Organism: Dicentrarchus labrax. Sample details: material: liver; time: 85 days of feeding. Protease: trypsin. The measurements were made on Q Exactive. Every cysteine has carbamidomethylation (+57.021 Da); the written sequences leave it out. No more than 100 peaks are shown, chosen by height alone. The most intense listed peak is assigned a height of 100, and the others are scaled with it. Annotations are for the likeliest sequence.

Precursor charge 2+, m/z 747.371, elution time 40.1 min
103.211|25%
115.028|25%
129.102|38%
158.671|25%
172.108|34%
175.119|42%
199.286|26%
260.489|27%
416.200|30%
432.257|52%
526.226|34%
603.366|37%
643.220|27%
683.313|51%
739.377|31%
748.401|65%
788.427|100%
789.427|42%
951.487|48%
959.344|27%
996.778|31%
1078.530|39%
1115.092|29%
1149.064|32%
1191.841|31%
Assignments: 175.119 y1 +R | 432.257 y4 +SVA | 788.427 y8 | 951.487 y9 +Y | 526.226 b5-NH3 | 172.108 a2 | 789.427 y8 iso1
First choice: QASQQYGEGISVAR
Confidence: 90%
Also possible: none
Mods: none
Calculated mass: 1492.7270 Da
Matched intensity: 37%
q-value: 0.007
Order taken from the database: Q1-Q5, G7-I10, S11-A13